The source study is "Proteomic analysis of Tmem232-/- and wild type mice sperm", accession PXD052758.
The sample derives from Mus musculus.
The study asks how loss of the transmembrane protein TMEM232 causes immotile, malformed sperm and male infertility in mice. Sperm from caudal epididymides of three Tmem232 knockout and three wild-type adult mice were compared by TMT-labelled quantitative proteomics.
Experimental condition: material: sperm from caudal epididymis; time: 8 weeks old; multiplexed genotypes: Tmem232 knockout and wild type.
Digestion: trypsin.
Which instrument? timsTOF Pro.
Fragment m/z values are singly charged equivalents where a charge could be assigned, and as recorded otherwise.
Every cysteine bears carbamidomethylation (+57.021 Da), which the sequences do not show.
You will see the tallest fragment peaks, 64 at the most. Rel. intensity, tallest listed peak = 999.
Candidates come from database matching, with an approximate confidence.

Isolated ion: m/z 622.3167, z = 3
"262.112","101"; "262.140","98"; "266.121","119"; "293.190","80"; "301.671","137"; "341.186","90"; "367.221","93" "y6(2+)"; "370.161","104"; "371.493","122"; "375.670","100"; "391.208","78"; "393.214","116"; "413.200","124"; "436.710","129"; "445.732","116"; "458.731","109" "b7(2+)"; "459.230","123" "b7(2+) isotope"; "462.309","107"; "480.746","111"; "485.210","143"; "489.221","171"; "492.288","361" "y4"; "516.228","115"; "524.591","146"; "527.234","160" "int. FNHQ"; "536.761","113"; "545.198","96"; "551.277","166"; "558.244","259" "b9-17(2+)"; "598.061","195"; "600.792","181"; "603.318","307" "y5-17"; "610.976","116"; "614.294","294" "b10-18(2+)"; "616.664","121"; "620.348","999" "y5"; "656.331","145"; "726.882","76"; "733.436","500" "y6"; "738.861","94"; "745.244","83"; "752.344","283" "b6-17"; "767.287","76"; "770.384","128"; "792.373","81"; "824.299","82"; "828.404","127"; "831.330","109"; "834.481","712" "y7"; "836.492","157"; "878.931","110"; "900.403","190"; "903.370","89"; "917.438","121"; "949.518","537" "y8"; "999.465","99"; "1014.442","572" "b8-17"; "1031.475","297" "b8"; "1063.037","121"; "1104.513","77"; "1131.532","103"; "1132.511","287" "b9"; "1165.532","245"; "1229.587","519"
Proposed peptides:
- KFNHQNFDTLQVAFR	90%
Modified residues: none
Mass error: -5.2 ppm
Intensity explained: 49%
Cleavages seen: 5 of 14
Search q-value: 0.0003
Source protein: EF-hand domain-containing family member B (Efhb, Q8CDU5)
Position in protein: 577-591
Species: Mus musculus
Precursor neutral mass: 1863.928 Da